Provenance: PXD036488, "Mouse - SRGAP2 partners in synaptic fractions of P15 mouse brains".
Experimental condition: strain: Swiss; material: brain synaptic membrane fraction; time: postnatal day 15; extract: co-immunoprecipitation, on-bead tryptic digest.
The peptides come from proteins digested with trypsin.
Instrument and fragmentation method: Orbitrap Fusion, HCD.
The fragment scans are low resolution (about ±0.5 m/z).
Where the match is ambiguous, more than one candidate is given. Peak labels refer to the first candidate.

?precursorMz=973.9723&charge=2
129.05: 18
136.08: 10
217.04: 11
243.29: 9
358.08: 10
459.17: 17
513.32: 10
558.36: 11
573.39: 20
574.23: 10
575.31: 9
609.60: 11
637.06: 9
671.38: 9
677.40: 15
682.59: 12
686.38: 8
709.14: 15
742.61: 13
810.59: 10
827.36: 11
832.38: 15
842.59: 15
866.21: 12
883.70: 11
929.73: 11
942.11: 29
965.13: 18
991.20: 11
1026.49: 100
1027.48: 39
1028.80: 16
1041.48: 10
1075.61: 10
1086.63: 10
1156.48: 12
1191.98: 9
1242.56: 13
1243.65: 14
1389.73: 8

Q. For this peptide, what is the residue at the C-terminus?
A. That is arginine (R).

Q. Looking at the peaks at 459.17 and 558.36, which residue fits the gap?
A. For a gap of 99.19, the match is valine (V), with residue mass 99.07.

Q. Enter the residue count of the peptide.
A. The peptide has 17 residues.

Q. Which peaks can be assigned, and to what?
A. y7 at 832.38, y9 +PP at 1026.49, y11 +SE at 1242.56, y12 +M(ox) at 1389.73, y15^2 +IEV at 866.21, b2 +SE at 217.04, b4 +IE at 459.17, b5 +V at 558.36, y6-NH3 or y12-H2O^2 at 686.38, p-H2O^2 at 965.13, y9 isotope at 1027.48

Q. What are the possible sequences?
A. SEIEVM(ox)SEPPEEKVTAR
Certainty: 0.99

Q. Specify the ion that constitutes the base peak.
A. The ion y9 accounts for m/z 1026.49: the last 9 residues (PPEEKVTAR), charge 1+.

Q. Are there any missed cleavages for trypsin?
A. 1, after K13.